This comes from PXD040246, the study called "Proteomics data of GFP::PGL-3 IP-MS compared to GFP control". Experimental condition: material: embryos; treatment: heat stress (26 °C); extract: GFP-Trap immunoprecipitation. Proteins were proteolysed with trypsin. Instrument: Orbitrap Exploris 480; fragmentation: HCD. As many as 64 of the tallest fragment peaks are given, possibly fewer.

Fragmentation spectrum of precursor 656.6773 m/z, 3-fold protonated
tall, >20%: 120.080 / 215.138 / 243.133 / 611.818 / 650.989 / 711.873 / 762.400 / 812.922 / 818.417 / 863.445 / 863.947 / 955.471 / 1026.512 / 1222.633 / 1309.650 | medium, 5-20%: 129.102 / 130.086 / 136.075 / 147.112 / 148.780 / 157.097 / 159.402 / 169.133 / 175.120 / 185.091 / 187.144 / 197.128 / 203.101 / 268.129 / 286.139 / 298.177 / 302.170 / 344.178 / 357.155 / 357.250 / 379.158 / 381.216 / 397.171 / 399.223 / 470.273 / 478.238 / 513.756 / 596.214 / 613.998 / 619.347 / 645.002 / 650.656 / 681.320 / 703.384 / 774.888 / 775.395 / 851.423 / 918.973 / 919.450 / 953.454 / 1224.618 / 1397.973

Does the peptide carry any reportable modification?
Nope.

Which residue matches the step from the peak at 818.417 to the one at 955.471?
Delta = 137.054; match: histidine (H) (residue mass 137.059).

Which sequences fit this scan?
LETTTLSPVAHDQTWLR
Est. probability: 0.99

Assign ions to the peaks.
157.097 (int. SP-28) | 169.133 (int. PV-28) | 175.120 (y1) | 185.091 (int. SP) | 197.128 (int. PV) | 203.101 (int. TT) | 215.138 (a2) | 243.133 (b2) | 298.177 (int. LSP) | 302.170 (int. TLS) | 344.178 (b3) | 399.223 (int. TLSP) | 478.238 (y7(2+)) | 513.756 (y8(2+)) | 611.818 (y10(2+)) | 650.989 (precursor-17(3+)) | 703.384 (y5) | 711.873 (y12(2+)) | 762.400 (y13(2+)) | 812.922 (y14(2+)) | 818.417 (y6) | 863.445 (y15(2+)) | 863.947 (y15(2+) isotope) | 918.973 (y16-18(2+)) | 919.450 (y16-17(2+)) | 955.471 (y7) | 1026.512 (y8) | 1222.633 (y10) | 1309.650 (y11)

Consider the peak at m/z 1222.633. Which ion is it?
m/z 1222.633 represents y10, namely the last 10 residues (PVAHDQTWLR), charge 1+.

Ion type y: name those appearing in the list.
y1, y5, y6, y7, y8, y10, y11, y12, y13, y14 and y15.